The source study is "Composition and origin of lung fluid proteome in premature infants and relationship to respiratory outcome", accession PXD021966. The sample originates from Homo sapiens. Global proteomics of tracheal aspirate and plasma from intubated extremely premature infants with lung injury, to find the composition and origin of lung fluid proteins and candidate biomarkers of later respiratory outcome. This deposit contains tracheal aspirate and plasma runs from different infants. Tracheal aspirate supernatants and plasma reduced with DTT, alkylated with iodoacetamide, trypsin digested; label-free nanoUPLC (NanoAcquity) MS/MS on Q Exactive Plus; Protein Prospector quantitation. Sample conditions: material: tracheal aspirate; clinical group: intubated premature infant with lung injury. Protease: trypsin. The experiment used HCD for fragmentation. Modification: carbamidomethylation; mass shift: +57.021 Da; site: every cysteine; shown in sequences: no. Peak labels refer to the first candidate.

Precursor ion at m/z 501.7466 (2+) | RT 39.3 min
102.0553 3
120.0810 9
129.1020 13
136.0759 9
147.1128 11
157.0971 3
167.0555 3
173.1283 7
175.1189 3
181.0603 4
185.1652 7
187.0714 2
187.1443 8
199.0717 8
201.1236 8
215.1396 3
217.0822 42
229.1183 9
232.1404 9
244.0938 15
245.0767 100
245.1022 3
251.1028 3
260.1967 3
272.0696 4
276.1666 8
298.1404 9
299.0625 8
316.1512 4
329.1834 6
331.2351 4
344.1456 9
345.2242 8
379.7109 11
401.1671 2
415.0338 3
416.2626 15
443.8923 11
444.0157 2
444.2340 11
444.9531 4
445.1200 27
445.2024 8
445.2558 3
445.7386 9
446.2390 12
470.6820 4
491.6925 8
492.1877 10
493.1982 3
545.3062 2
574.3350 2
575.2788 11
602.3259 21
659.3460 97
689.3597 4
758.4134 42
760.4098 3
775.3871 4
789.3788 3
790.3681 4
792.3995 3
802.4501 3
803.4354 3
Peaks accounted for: 175.1189 y1 +R, 232.1404 y2 +G, 345.2242 y3 +L, 416.2626 y4 +A, 545.3062 y5 +E, 602.3259 y6 +G, 659.3460 y7 +G, 758.4134 y8 +V, 379.7109 y8++, 444.2340 y9++ +E, 245.0767 b2 +DE, 344.1456 b3 +V, 401.1671 b4 +G, 217.0822 a2, 316.1512 a3, 129.1020 internal VG-CO, 157.0971 internal VG, 187.0714 internal GE, 201.1236 internal EV-CO, 229.1183 internal EV, 244.0938 internal GGE, 102.0553 Imm-E
ID: DEVGGEALGR (99%)
Modified residues: none
Molecular formula: C40H67N13O17
Error: +0.9 ppm
Explained intensity: 62%
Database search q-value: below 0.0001
Peptide ends: one end was not made by the enzyme